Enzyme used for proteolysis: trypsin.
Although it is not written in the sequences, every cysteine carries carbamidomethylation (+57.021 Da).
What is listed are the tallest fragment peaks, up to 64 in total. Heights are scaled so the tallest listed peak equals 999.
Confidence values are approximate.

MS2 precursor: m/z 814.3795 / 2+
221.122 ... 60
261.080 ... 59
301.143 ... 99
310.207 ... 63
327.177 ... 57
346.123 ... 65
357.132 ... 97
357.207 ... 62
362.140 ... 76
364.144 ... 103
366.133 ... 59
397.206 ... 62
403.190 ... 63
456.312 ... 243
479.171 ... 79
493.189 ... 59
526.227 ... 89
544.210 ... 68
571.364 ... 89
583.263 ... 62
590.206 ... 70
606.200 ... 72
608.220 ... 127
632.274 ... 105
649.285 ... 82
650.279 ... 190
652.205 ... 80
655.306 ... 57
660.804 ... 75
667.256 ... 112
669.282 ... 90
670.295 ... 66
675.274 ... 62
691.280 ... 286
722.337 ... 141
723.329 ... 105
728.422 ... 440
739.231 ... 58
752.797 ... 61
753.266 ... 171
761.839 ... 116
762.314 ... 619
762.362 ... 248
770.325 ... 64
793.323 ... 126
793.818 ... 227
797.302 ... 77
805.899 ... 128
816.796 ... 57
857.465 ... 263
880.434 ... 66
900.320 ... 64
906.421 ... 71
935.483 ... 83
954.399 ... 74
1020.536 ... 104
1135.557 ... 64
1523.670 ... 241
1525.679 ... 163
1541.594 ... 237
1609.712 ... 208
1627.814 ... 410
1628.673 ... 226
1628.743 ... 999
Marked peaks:
456.31	y4
728.42	y7 +SAN
857.47	y8 +E
1020.54	y9 +Y
1135.56	y10 +N[Deamidated]
364.14	b3 +TFD
493.19	b4 +E
608.22	b5 +N[Deamidated]
900.32	b7 +YE
590.21	b5-H2O
753.27	b6-H2O
Plausible peptides:
#1 TFDEN[Deamidated]YESANPLVK (probable)
Theoretical neutral mass: 1626.7413 Da
Precursor error: +1.9 ppm
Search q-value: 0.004
Observed mass: 1626.744 Da
Order not fixed by the main ion series: T1-D3, S8-N10, P11-K14